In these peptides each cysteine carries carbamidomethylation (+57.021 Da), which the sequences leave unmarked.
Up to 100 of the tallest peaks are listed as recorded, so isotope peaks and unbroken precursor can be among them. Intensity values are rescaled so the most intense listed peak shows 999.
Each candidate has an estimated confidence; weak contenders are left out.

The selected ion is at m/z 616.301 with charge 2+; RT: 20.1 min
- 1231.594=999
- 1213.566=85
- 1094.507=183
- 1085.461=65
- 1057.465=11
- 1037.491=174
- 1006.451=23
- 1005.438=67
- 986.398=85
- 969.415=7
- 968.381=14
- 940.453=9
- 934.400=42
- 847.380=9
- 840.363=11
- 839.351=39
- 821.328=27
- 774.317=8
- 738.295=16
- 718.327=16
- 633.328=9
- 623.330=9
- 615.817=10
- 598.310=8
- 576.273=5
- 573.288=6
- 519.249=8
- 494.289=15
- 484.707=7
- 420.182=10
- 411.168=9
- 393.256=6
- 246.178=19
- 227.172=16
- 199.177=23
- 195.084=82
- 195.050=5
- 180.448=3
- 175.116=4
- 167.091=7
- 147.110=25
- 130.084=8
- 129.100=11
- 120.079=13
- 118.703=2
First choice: HGPTSEETFVK
Confidence in the match: strong, 90%
Formula: C54H82N14O19
Intensity explained: 26%
Bond coverage: 6 of 10
Protein match: Ubiquitin carboxyl-terminal hydrolase (Uch, P35122)
Protein positions: 188-198
Taxon: Drosophila melanogaster
Observed mass: 1230.587 Da
Stretches of unproven order: H1-G2, T4-E6, T8-F9
Ions assigned:
120.08 → immonium F
129.10 → y1-H2O
130.08 → y1-NH3
147.11 → y1
167.09 → a2
195.08 → b2
246.18 → y2
411.17 → b8-H2O 2+
494.29 → y4
519.25 → y9 2+
623.33 → y5
738.30 → b7
821.33 → b8-H2O
940.45 → y8
986.40 → b9
1037.49 → y9
1085.46 → b10

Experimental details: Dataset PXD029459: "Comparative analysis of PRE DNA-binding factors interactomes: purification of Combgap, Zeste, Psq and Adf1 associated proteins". Material from Drosophila melanogaster was analysed. Recorded for this sample: strain: S2 cells; material: nuclear extract; extract: immunoprecipitation eluate. The peptides result from digestion with trypsin. Acquired on Orbitrap Fusion Lumos.